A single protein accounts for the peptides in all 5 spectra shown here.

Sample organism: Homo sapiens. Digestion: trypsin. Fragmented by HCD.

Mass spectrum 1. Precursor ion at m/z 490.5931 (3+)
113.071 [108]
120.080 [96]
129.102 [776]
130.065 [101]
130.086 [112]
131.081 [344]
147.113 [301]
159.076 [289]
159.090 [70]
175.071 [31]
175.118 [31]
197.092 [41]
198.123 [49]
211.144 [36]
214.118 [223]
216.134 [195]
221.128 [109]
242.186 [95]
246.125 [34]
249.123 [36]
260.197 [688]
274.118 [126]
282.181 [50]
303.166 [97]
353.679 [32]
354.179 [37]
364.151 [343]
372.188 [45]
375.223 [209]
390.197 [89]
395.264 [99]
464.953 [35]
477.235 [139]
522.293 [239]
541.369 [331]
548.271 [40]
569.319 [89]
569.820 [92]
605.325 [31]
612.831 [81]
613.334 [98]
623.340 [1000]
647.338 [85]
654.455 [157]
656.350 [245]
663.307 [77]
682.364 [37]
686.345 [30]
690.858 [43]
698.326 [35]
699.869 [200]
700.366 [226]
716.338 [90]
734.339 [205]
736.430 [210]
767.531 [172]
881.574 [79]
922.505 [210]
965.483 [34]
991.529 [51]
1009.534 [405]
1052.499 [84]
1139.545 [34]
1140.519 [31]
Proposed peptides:
1. ASSSKSWITFDLK	0.99
Peak annotations: {"623.34": "y5", "129.10": "y1-H2O", "260.20": "y2", "1009.53": "y8", "131.08": "a2", "364.15": "internal-TFD", "147.11": "y1", "159.08": "b2", "656.35": "y11++", "522.29": "y4", "700.37": "y12++ isotope", "736.43": "y6", "922.51": "y7", "375.22": "y3", "734.34": "b7", "699.87": "y12++", "216.13": "internal-SK", "477.24": "internal-ITFD", "274.12": "internal-SW", "130.09": "y1-NH3", "221.13": "internal-TF-CO", "613.33": "y10++ isotope", "303.17": "y5-H2O++", "120.08": "imm(F)", "242.19": "y2-H2O", "569.82": "y9++ isotope", "716.34": "b7-H2O", "569.32": "y9++", "390.20": "internal-SSSK", "647.34": "y11-H2O++", "612.83": "y10++", "159.09": "imm(W)", "991.53": "y8-H2O", "198.12": "internal-SK-H2O", "690.86": "y12-H2O++", "548.27": "b6", "249.12": "internal-TF", "246.13": "internal-SW-CO", "605.33": "y5-H2O", "175.07": "internal-SS"}

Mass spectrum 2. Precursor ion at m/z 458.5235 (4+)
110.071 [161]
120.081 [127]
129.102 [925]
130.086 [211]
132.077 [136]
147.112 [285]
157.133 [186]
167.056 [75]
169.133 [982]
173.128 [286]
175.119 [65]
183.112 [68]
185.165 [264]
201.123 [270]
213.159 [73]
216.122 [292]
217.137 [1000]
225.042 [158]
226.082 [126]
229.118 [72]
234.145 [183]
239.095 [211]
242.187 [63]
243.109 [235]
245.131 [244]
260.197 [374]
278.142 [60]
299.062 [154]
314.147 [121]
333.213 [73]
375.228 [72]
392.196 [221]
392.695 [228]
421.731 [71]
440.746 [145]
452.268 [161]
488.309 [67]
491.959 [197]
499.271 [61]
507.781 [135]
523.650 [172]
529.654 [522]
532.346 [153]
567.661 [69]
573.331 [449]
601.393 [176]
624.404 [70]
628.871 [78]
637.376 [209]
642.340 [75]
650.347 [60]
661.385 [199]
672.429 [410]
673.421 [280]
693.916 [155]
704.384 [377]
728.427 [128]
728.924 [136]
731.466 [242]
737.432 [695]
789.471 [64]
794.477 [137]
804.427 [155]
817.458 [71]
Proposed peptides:
1. LMLSLKLENKEAKVSK	0.99
Peak annotations: {"217.14": "a2", "129.10": "y1-H2O", "737.43": "y13++", "529.65": "y14+++", "573.33": "y10++", "147.11": "y1", "245.13": "b2", "130.09": "y1-NH3", "637.38": "y11++", "661.39": "y6", "491.96": "y13+++", "234.15": "y2", "452.27": "y8++", "693.92": "y12++", "532.35": "y5", "728.92": "y13-NH3++", "507.78": "y9-H2O++", "728.43": "y13-H2O++", "628.87": "y11-NH3++", "333.21": "y3", "789.47": "y7"}

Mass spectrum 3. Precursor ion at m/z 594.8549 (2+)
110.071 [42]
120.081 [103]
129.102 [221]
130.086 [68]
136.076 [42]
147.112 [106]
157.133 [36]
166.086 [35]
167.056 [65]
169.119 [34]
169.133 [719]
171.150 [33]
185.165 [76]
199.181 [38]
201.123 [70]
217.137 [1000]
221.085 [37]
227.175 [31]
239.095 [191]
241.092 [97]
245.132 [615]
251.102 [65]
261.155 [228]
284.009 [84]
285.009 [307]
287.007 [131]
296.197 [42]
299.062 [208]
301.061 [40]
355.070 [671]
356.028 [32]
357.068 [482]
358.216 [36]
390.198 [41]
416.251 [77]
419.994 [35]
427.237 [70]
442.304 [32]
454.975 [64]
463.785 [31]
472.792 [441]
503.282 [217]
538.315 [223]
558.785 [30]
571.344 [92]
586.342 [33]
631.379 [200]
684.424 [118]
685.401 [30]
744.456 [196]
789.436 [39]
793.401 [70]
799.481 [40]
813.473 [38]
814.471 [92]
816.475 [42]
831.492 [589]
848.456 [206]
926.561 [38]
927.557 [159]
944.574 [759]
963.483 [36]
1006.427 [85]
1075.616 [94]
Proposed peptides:
1. LMLSLKLENK	0.99
Peak annotations: {"217.14": "a2", "944.57": "y8", "245.13": "b2", "831.49": "y7", "472.79": "y8++", "261.16": "y2", "538.32": "y9++", "129.10": "y1-H2O", "503.28": "y4", "631.38": "y5", "744.46": "y6", "927.56": "y8-NH3", "147.11": "y1", "1075.62": "y9", "814.47": "y7-NH3", "416.25": "y7++", "427.24": "b4-H2O", "201.12": "internal-LS", "130.09": "y1-NH3", "390.20": "y3", "926.56": "y8-H2O", "358.22": "b3", "586.34": "prec-NH3++", "442.30": "internal-LSLK", "463.79": "y8-H2O++"}

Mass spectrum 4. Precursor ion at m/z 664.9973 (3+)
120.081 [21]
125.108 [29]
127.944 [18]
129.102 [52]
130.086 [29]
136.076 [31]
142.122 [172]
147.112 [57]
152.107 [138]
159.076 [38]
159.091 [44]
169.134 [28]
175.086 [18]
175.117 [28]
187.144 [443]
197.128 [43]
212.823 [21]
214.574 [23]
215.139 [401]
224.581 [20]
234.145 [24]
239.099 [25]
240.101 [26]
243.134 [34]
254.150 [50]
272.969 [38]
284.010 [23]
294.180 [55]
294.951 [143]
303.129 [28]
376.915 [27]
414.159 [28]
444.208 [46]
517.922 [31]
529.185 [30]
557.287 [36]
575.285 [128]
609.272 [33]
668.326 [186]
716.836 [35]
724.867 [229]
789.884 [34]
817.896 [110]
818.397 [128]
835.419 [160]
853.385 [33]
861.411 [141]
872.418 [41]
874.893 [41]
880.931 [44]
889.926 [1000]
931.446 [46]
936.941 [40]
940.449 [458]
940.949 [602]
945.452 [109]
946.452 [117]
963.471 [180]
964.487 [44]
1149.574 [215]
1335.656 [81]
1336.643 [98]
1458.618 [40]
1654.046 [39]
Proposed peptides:
1. LTGSGELWWQAERASSSK	0.99
Peak annotations: {"889.93": "y16++", "940.95": "y17++ isotope", "940.45": "y17++", "187.14": "a2", "215.14": "b2", "724.87": "y12++", "1149.57": "y10", "668.33": "y11++", "835.42": "y8", "861.41": "y15++", "818.40": "y8-NH3", "575.29": "y10++", "946.45": "y9-NH3", "817.90": "y14++", "1335.66": "y11", "147.11": "y1", "129.10": "y1-H2O", "254.15": "b3-H2O", "931.45": "y17-H2O++", "159.09": "imm(W)", "880.93": "y16-H2O++", "197.13": "b2-H2O", "159.08": "internal-TG", "243.13": "internal-EL", "130.09": "y1-NH3", "303.13": "internal-TGSG", "234.15": "y2"}

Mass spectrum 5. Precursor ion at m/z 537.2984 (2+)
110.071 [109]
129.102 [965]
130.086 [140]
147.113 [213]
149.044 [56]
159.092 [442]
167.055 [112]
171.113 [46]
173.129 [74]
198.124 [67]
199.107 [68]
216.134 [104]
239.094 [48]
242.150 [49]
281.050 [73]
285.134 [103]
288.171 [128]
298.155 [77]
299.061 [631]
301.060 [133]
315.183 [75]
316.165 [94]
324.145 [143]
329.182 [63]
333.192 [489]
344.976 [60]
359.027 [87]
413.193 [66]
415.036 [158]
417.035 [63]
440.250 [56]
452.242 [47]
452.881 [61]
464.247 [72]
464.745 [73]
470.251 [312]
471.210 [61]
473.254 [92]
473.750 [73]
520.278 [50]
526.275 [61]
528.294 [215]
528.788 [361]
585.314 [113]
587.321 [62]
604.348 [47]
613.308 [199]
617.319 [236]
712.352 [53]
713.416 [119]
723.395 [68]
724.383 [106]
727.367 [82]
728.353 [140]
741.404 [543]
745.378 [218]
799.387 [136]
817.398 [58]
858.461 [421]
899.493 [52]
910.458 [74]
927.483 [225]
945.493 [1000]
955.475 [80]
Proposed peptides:
1. KSIQFHWK	0.99
Peak annotations: {"945.49": "y7", "129.10": "y1-H2O", "741.40": "b6", "333.19": "y2", "159.09": "imm(W)", "858.46": "y6", "528.79": "prec-NH3++", "470.25": "y3", "617.32": "y4", "927.48": "b7", "745.38": "y5", "528.29": "prec-H2O++", "147.11": "y1", "324.15": "internal-HW", "728.35": "y5-NH3", "130.09": "y1-NH3", "110.07": "imm(H)", "724.38": "b6-NH3", "216.13": "b2", "285.13": "internal-FH", "316.17": "y2-NH3", "473.25": "y7++", "315.18": "y2-H2O", "910.46": "b7-NH3", "464.75": "b7++ isotope", "464.25": "b7++", "199.11": "b2-NH3", "723.40": "b6-H2O", "198.12": "b2-H2O", "413.19": "internal-QFH", "329.18": "internal-SIQ", "587.32": "b5-NH3", "526.28": "internal-IQFH", "440.25": "b4-NH3", "899.49": "a7", "242.15": "internal-IQ", "604.35": "b5", "452.24": "y3-H2O"}

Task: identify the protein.
T-cell surface glycoprotein CD4 (CD4, P01730).

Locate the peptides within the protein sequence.
KSIQFHWK (47-54), LTGSGELWWQAERASSSK (232-249), ASSSKSWITFDLK (245-257), LMLSLKLENK (338-347), LMLSLKLENKEAKVSK (338-353).

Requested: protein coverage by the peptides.
Residues covered: 50; residues in the protein: 458; coverage: 11%.